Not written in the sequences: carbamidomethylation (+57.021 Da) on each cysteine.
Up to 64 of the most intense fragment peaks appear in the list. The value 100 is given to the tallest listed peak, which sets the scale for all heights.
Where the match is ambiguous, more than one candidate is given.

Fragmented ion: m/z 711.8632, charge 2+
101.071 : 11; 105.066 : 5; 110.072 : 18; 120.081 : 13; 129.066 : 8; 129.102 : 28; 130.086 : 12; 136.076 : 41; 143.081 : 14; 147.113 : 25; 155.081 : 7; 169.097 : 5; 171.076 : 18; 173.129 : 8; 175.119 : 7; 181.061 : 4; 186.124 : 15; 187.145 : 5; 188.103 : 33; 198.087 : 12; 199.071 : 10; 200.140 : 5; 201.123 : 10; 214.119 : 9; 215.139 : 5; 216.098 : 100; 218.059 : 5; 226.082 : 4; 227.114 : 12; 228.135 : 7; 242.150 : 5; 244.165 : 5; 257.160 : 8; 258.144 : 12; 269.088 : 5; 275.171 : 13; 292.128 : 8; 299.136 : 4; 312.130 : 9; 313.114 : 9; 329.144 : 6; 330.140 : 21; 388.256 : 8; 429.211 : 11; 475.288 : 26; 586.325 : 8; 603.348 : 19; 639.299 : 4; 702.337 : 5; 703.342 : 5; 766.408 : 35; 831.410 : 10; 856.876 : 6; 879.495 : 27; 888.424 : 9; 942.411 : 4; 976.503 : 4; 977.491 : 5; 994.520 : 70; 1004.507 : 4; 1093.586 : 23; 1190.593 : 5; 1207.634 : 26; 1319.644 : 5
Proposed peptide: NTNVDLYQSLQK (high)
Modifications: none
Elemental formula: C61H99N17O22
Calculated monoisotopic mass: 1421.7151 Da
Error: -2.3 ppm
Backbone bonds with an ion: 10 of 11
Residues whose order the peaks leave open: N1-T2
Fragment matches:
* 216.098 = b2
* 994.520 = y8
* 136.076 = imm. Y
* 766.408 = y6
* 188.103 = a2
* 129.102 = y1-18
* 879.495 = y7
* 475.288 = y4
* 1207.634 = y10
* 147.113 = y1
* 1093.586 = y9
* 330.140 = b3
* 603.348 = y5
* 186.124 = int(NV-28)
* 275.171 = y2
* 130.086 = y1-17
* 198.087 = b2-18
* 258.144 = y2-17
* 101.071 = imm. Q
* 429.211 = b4
* 201.123 = int(SL)
* 199.071 = b2-17
* 313.114 = b3-17
* 312.130 = b3-18
* 214.119 = int(NV)
* 586.325 = y5-17
* 173.129 = int(SL-28)
* 257.160 = y2-18
* 292.128 = int(YQ)
* 388.256 = y3
* 329.144 = int(NVD)
* 242.150 = int(LQ)
* 977.491 = y8-17
* 1190.593 = y10-17
* 976.503 = y8-18

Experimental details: Sample organism: Homo sapiens. Sample conditions: run type: fraction series; strain: Hep3B; material: cells; health: hepatocellular carcinoma; method: Q Exactive, data-dependent LC-MS/MS; fraction: fraction 3. Fragmentation was carried out by HCD.